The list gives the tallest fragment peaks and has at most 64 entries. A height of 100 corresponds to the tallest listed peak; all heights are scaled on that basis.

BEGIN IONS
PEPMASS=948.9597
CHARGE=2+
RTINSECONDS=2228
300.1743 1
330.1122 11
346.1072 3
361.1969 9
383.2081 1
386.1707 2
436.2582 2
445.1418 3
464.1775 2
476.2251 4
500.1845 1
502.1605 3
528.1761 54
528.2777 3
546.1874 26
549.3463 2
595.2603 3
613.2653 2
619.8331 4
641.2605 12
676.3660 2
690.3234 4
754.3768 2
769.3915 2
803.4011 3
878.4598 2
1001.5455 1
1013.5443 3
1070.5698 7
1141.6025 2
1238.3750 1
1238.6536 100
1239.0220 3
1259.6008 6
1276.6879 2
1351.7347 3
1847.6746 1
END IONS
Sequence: [Gln->pyro-Glu]-QAM[Oxidation]DTIPAGPIIVDDWR (99%)
Explained intensity: 85%; Backbone bonds with an ion: 11 of 16; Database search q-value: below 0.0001; From protein: NADH-quinone oxidoreductase subunit D (nuoD, Q1D8S7); Position in protein: 298-314; Precursor neutral mass: 1895.905 Da
Ion assignments: 330.1122 is b3 | 361.1969 is y2 | 436.2582 is int(PAGPI) | 445.1418 is b4 | 476.2251 is y3 | 528.1761 is b5-H2O | 546.1874 is b5 | 619.8331 is y11++ | 641.2605 is b6-H2O | 676.3660 is y12++ | 690.3234 is y5 | 803.4011 is y6 | 1013.5443 is y8 | 1070.5698 is y9 | 1141.6025 is y10 | 1238.6536 is y11 | 1351.7347 is y12

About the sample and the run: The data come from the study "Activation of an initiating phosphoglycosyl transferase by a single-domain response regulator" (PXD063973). In terms of species, the sample is from Myxococcus xanthus DK 1622. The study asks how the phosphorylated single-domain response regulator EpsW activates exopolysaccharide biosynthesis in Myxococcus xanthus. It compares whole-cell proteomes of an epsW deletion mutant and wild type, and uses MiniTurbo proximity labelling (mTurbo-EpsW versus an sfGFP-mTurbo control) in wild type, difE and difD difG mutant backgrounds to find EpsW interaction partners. Sample details: strain: DK1622 background; material: cells. The protease used was trypsin. Acquisition: HCD on Orbitrap Exploris 480.